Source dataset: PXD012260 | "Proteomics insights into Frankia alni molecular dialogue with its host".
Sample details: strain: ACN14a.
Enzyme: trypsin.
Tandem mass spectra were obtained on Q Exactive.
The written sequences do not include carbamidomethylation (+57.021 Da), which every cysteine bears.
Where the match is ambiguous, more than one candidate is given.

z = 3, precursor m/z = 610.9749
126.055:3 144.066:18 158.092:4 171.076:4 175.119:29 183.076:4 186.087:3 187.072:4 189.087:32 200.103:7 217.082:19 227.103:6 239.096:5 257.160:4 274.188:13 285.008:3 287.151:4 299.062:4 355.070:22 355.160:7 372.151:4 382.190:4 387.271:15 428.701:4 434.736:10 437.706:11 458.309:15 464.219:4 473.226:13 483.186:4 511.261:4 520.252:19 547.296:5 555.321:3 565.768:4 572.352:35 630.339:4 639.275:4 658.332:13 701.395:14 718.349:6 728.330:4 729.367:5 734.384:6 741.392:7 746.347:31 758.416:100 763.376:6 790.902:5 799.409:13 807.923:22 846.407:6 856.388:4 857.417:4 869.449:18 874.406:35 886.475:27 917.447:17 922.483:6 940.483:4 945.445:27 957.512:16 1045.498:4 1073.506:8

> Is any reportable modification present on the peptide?
No, nothing to report.

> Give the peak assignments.
175.119 → y1 +R
274.188 → y2 +V
387.271 → y3 +L
458.309 → y4 +A
572.352 → y5 +N
701.395 → y6 +E
758.416 → y7 +G
886.475 → y8 +Q
957.512 → y9 +A
734.384 → y13++
807.923 → y14++ +F
217.082 → b2 +DT
520.252 → b4 +FR
746.347 → b6 +PE
874.406 → b7 +Q
437.706 → b7++
945.445 → b8 +A
473.226 → b8++
1073.506 → b9 +Q
565.768 → b10++ +G
158.092 → y1-NH3
257.160 → y2-NH3
555.321 → y5-NH3
741.392 → y7-NH3
869.449 → y8-NH3
434.736 → y8-H2O++
940.483 → y9-NH3
799.409 → y14-NH3++
728.330 → b6-H2O
856.388 → b7-H2O
428.701 → b7-H2O++
464.219 → b8-H2O++
189.087 → a2
718.349 → a6
846.407 → a7
917.447 → a8
186.087 → QG internal
187.072 → GE internal
200.103 → QA internal
227.103 → PE internal
355.160 → PEQ internal
372.151 → GENA internal
511.261 → RPEQ internal

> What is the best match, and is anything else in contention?
#1 DTFRPEQAQGENALVR	0.99

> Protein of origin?
SCP2 domain-containing protein (FRAAL5608, Q0RE70), residues 49 to 64.